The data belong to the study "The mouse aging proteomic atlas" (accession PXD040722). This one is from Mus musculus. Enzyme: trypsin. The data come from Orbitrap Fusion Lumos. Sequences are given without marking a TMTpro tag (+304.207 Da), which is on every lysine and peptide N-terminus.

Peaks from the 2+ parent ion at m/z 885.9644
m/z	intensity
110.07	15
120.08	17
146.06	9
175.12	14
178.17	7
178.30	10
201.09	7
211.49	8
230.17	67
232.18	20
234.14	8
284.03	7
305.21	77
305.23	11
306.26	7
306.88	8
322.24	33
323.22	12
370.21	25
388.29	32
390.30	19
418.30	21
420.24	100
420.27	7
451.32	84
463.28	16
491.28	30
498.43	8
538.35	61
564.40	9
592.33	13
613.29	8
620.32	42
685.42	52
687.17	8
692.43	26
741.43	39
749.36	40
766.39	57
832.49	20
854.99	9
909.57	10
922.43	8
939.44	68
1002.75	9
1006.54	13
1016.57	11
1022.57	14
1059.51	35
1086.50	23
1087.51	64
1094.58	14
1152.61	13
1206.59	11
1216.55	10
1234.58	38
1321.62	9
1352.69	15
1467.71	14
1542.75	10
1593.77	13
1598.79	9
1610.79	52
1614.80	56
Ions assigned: 451.32 (y1 +K), 538.35 (y2 +S), 685.42 (y3 +F), 832.49 (y4 +F), 1022.57 (y5 +W[Trp->Kynurenin]), 420.24 (b1 +D), 491.28 (b2 +A), 620.32 (b3 +E), 749.36 (b4 +E), 939.44 (b5 +W[Trp->Kynurenin]), 1086.50 (b6 +F), 463.28 (a2), 592.33 (a3), 120.08 (immonium F), 305.21 (cleaved tag)
First choice: DAEEW[Trp->Kynurenin]FFSK
Probability: 90%
Mods: oxidation to kynurenine on W5
Elemental formula: C70[13C]14H121N13[15N]4O24
Cleavages seen: 8 of 8
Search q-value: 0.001
Measured neutral mass: 1769.914 Da